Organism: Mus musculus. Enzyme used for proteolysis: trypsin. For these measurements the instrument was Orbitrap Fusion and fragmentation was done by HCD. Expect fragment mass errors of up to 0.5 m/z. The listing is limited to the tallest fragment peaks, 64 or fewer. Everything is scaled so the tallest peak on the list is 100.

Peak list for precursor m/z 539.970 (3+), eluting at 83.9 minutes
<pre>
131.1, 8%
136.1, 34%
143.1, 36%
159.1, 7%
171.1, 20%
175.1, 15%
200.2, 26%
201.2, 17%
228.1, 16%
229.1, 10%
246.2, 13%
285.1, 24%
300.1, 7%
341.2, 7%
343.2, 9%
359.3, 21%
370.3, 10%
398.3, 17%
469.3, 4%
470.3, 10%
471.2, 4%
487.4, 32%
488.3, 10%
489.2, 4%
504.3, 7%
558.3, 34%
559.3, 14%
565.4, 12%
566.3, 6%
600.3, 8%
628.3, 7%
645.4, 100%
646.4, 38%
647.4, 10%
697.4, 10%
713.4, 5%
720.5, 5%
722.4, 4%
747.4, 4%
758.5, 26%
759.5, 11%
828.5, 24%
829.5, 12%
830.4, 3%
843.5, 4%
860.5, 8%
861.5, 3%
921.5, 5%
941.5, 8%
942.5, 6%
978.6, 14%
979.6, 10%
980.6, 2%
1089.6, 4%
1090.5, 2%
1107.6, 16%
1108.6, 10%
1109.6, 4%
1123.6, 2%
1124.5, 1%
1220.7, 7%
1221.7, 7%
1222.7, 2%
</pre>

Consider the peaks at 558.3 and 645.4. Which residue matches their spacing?
The residue matching the gap of 87.1 is serine (S), residue mass 87.0.

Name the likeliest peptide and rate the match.
* AVNIIEGYLSAQLAR (99%)

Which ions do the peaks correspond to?
175.1 y1, 246.2 y2, 359.3 y3, 487.4 y4, 558.3 y5, 645.4 y6, 758.5 y7, 921.5 y8, 978.6 y9, 1107.6 y10, 1220.7 y11, 171.1 b2, 285.1 b3, 398.3 b4, 697.4 b7, 860.5 b8, 722.4 b14^2, 228.1 y2-H2O, 341.2 y3-H2O, 469.3 y4-H2O, 470.3 y4-NH3, 628.3 y6-NH3, 1089.6 y10-H2O, 843.5 b8-NH3, 713.4 b14-H2O^2, 143.1 a2, 370.3 a4, 136.1 imm(Y), 488.3 y4 M+1, 559.3 y5 M+1, 646.4 y6 M+1, 759.5 y7 M+1, 861.5 b8 M+1, 979.6 y9 M+1, 1090.5 y10-H2O M+1, 1108.6 y10 M+1, 1221.7 y11 M+1

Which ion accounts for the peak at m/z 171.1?
The peak at m/z 171.1 is the ion b2, which here means the first 2 residues (AV), charge 1+.